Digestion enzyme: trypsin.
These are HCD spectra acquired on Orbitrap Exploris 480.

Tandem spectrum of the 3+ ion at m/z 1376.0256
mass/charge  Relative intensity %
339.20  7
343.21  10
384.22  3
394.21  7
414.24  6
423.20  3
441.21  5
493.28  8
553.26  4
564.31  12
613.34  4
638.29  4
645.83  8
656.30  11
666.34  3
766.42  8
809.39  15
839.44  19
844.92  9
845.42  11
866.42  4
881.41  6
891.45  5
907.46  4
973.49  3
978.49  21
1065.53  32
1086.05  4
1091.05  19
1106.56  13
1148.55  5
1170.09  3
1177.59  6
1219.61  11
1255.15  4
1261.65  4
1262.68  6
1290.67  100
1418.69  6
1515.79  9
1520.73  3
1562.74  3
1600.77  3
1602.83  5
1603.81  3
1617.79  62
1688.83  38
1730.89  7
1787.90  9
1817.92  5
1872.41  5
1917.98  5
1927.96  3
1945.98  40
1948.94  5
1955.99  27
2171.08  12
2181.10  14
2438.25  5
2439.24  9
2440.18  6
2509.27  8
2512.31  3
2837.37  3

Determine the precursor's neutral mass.
That works out to 4125.055 Da: (m/z − 1.00728) × 3.

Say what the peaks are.
| m/z | ion |
|---|---|
| 343.21 | y3 +PAR |
| 414.24 | y4 +A |
| 613.34 | y6 +AQ |
| 839.44 | y8 +PE |
| 1065.53 | y10 +PE |
| 645.83 | y12++ +PQ |
| 1520.73 | y14 +TE |
| 1617.79 | y15 +P |
| 809.39 | y15++ |
| 1688.83 | y16 +A |
| 844.92 | y16++ |
| 1787.90 | y17 +V |
| 1955.99 | y19 +PA |
| 978.49 | y19++ |
| 2181.10 | y21 +PQ |
| 1091.05 | y21++ |
| 384.22 | b4 |
| 766.42 | b7 +PER |
| 1106.56 | b10 +PQD |
| 1177.59 | b11 +A |
| 1290.67 | b12 +L |
| 1515.79 | b14 +PQ |
| 1602.83 | b15 +S |
| 1730.89 | b16 +Q |
| 1817.92 | b17 +S |
| 1945.98 | b18 +Q |
| 973.49 | b18++ |
| 2171.08 | b20 +PQ |
| 1086.05 | b20++ |
| 1170.09 | b22++ +PA |
| 2438.25 | b23 +V |
| 1219.61 | b23++ |
| 2509.27 | b24 +A |
| 1255.15 | b24++ |
| 1600.77 | y15-NH3 |
| 1927.96 | b18-H2O |
| 1262.68 | a12 |
| 1917.98 | a18 |
| 339.20 | internal LPQ |
| 394.21 | internal PQPA |
| 441.21 | internal PQSQ |
| 493.28 | internal PQPAV |
| 553.26 | internal PTEPQ |
| 564.31 | internal PQPAVA |
| 656.30 | internal PQSQSQ |
| 845.42 | y16++ M+1 |
| 2439.24 | b23 M+1 |

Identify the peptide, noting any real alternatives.
  ALAQPERPQDALPQSQSQPQPAVAPTEPQPEPEAQAPAR (prob. 0.99)

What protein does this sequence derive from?
DUF4177 domain-containing protein (Pden_1927, A1B3C7), residues 76 to 114.

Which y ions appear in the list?
y3, y4, y6, y8, y10, y12, y14, y15, y16, y17, y19 and y21.

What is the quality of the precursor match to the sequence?
Against the calculated m/z of 1376.0245, the error is +0.8 ppm.